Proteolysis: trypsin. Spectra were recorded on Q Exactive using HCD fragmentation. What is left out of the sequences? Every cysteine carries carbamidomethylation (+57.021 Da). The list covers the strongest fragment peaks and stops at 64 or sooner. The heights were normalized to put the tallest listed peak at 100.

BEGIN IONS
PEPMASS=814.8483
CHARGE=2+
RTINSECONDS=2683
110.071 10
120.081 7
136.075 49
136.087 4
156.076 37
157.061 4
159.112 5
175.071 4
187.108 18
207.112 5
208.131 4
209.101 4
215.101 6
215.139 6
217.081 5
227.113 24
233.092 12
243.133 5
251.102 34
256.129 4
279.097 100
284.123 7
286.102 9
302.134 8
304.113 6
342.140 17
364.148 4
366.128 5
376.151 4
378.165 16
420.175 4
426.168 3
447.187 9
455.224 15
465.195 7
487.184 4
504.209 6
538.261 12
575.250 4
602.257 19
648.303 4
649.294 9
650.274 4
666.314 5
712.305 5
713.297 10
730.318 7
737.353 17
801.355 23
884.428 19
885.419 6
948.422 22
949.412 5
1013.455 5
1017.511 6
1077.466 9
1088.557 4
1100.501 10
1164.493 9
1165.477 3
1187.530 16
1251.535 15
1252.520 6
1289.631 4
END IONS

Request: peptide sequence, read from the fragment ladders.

Neutral mass 1627.682 Da (precursor m/z 814.8483, 2+).

y ladder, starting at 19.018 for water plus a proton, read from the C-terminus:
y1 156.076: +137.058 = H
y2 227.113: +71.037 = A
y3 342.140: +115.027 = D
y4 455.224: +113.084 = L/I
y5 602.257: +147.033 = M(+15.99)
y6 730.318: +128.061 = Q
y7 801.355: +71.037 = A
y8 948.422: +147.067 = F
y9 1077.466: +129.044 = E
y10 1164.493: +87.027 = S
y11 1251.535: +87.042 = S
Between the last y ion and the whole peptide (MH+): 377.15 = residues not identified by this step

Series: b; read from: N-terminus; start: a proton (1.007):
b2 279.097: +278.090 = a gap, perhaps D + Y, or F + M, or M + M(+15.99)
b3 378.165: +99.068 = V
b4 465.195: +87.030 = S

From these steps alone: [278.090 Da]VSSEFAQM(ox)LDAH. Mass does not tell L from I, so L stands for either.

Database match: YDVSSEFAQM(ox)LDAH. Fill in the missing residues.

YD accounts for the 278.090 gap (calc. 278.090).
The peptide's calculated mass is 1627.682 Da.

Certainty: firm
Fragment ions:
m/z 110.071: H immonium
m/z 120.081: F immonium
m/z 136.075: Y immonium
m/z 156.076: y1
m/z 157.061: internal SS-H2O
m/z 159.112: internal VS-CO
m/z 175.071: internal SS
m/z 187.108: internal VS
m/z 209.101: y2-H2O
m/z 215.101: internal DV
m/z 217.081: internal SE
m/z 227.113: y2
m/z 251.102: a2
m/z 279.097: b2
m/z 284.123: internal DVS-H2O
m/z 286.102: internal SSE-H2O
m/z 302.134: internal DVS
m/z 304.113: internal SSE
m/z 342.140: y3
m/z 364.148: internal SEF
m/z 376.151: internal M(ox)LD
m/z 378.165: b3
m/z 447.187: b4-H2O
m/z 455.224: y4
m/z 465.195: b4
m/z 504.209: internal QM(ox)LD
m/z 538.261: y5-CH4SO
m/z 602.257: y5
m/z 712.305: y6-H2O
m/z 713.297: y6-NH3
m/z 730.318: y6
m/z 737.353: y7-CH4SO
m/z 801.355: y7
m/z 884.428: y8-CH4SO
m/z 948.422: y8
m/z 1077.466: y9
m/z 1100.501: y10-CH4SO
m/z 1164.493: y10
m/z 1187.530: y11-CH4SO
m/z 1251.535: y11